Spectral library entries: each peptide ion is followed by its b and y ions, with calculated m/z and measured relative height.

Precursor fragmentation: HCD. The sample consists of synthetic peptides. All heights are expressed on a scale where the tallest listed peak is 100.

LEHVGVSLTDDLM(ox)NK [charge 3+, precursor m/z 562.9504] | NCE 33
(147.11, 73.3) y1
(240.13, 17.3) b4^2
(243.13, 13.8) b2
(261.14, 6.4) y4^2
(261.16, 100.0) y2
(380.19, 16.7) b3
(408.19, 10.0) y3
(479.26, 10.7) b4
(521.28, 10.7) y4
(536.28, 16.6) b5
(583.79, 6.0) b11^2
(635.35, 6.5) b6
(636.30, 20.6) y5
(722.38, 13.6) b7
(751.33, 15.1) y6
(835.47, 5.9) b8
(852.38, 16.1) y7

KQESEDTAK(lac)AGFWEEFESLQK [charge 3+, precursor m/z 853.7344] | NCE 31
(147.11, 36.9) y1
(257.16, 30.3) b2
(275.17, 24.7) y2
(386.20, 25.2) b3
(388.26, 18.7) y3
(475.29, 38.4) y4
(545.26, 25.6) b9^2
(580.78, 14.5) b10^2
(598.29, 12.5) y9^2
(604.33, 25.4) y5
(609.29, 9.6) b11^2
(682.82, 17.8) b12^2
(717.30, 34.7) b6
(751.40, 45.2) y6
(775.86, 10.6) b13^2
(880.44, 100.0) y7
(889.39, 25.2) b8
(1009.48, 90.9) y8
(1089.51, 56.4) b9
(1160.54, 10.7) b10
(1195.56, 42.1) y9
(1217.56, 17.7) b11
(1342.63, 6.8) y10
(1364.63, 20.0) b12
(1399.65, 20.5) y11
(1470.69, 19.4) y12

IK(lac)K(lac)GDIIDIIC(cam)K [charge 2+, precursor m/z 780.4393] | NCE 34
(147.11, 100.0) y1
(307.14, 19.8) y2
(314.21, 75.9) b2
(514.32, 25.8) b3
(571.34, 6.8) b4
(686.37, 16.4) b5
(799.46, 17.7) b6
(1027.57, 8.6) b8
(1046.56, 11.8) y9

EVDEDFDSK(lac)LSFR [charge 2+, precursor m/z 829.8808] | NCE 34
(175.12, 37.3) y1
(229.12, 15.7) b2
(322.19, 19.4) y2
(344.15, 7.3) b3
(409.22, 70.9) y3
(473.19, 2.0) b4
(522.30, 45.1) y4
(588.21, 4.8) b5
(722.42, 24.5) y5
(809.45, 98.0) y6
(924.48, 100.0) y7
(1071.55, 88.8) y8
(1186.57, 81.0) y9
(1315.62, 34.9) y10
(1430.64, 85.4) y11
(1529.71, 1.6) y12

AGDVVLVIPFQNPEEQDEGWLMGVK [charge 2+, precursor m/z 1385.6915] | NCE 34
(147.11, 8.3) y1
(244.09, 33.7) b3
(303.20, 11.7) y3
(343.16, 65.4) b4
(434.24, 17.7) y4
(442.23, 64.9) b5
(547.33, 17.1) y5
(555.31, 100.0) b6
(654.38, 27.6) b7
(733.41, 8.2) y6
(790.43, 24.7) y7
(919.47, 12.1) y8
(1034.50, 13.7) y9
(1162.56, 13.5) y10
(1291.60, 6.9) y11
(1517.69, 32.1) y13
(1631.74, 7.8) y14

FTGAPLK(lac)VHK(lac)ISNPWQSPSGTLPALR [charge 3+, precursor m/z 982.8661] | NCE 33
(175.12, 10.7) y1
(249.12, 6.5) b2
(288.20, 1.1) y2
(306.14, 14.0) b3
(377.18, 6.6) b4
(456.27, 5.3) y9^2
(456.29, 16.6) y4
(499.79, 2.6) y10^2
(569.38, 7.2) y5
(670.42, 2.9) y6
(705.38, 4.4) y13^2
(727.45, 10.3) y7
(769.42, 3.3) b13^2
(787.43, 4.1) b7
(814.48, 14.3) y8
(817.95, 2.1) b14^2
(886.50, 2.1) b8
(911.53, 100.0) y9
(975.02, 2.3) b16^2
(998.56, 79.0) y10
(1023.56, 5.5) b9
(1031.05, 2.6) y18^2
(1110.58, 6.2) b19^2
(1126.62, 44.2) y11
(1223.68, 8.4) b10
(1285.71, 7.1) y22^2
(1312.70, 8.9) y12
(1336.76, 8.4) b11
(1349.74, 2.3) y24^2
(1409.75, 15.5) y13
(1423.79, 2.1) b12
(1523.80, 1.7) y14
(1537.84, 15.4) b13
(1610.83, 5.6) y15
(1723.91, 2.8) y16
(1820.97, 1.8) b15
(1924.03, 1.4) y17

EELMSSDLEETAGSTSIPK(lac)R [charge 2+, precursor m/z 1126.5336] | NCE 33
(175.12, 31.7) y1
(259.09, 33.5) b2
(372.18, 26.4) b3
(472.29, 100.0) y3
(585.37, 9.9) y4
(590.25, 7.6) b5
(860.48, 12.8) y7
(917.51, 31.5) y8
(988.54, 16.2) y9
(1089.59, 22.7) y10
(1218.63, 34.0) y11
(1347.68, 27.5) y12
(1575.79, 10.3) y14
(1662.82, 10.1) y15
(1749.85, 13.7) y16